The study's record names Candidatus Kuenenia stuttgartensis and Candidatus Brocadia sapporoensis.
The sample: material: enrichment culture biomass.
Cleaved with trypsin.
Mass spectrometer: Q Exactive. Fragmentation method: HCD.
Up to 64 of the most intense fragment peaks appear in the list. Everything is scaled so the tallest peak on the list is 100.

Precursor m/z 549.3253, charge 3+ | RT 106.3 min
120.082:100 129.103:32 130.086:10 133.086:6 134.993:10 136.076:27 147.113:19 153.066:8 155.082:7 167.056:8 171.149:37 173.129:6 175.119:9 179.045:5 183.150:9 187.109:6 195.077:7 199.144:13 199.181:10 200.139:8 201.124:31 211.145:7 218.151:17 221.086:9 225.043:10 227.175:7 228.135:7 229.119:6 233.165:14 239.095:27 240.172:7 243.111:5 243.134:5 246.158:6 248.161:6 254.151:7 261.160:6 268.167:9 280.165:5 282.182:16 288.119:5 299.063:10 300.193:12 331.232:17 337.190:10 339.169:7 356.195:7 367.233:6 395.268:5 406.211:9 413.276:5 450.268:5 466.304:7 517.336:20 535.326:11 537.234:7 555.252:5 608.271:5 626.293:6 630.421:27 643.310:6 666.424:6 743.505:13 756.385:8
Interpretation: QNIDTALFILSVLAK
Match confidence: 99%
PTMs: none | Chemical formula: C76H128N18O22 | Theoretical neutral mass: 1644.9451 Da | Mass error: +5.5 ppm | Bond coverage: 10 of 14 | Neutral mass: 1644.954 Da | Residues whose order the peaks leave open: Q1-N2, D4-A6, S11-V12
Explained peaks:
m/z 120.082: Imm-F
m/z 129.103: y1-H2O+
m/z 201.124: y2-NH3+
m/z 630.421: y6+
m/z 517.336: y5+
m/z 147.113: y1+
m/z 331.232: y3+
m/z 218.151: y2+
m/z 282.182: internal-LSV-H2O
m/z 743.505: y7+
m/z 300.193: internal-LSV
m/z 130.086: y1-NH3+
m/z 200.139: y2-H2O+
m/z 756.385: b7+
m/z 356.195: b3+
m/z 339.169: b3-NH3+
m/z 643.310: b6+
m/z 413.276: y4-NH3+
m/z 555.252: b5-NH3+
m/z 288.119: internal-DTA
m/z 243.111: b2+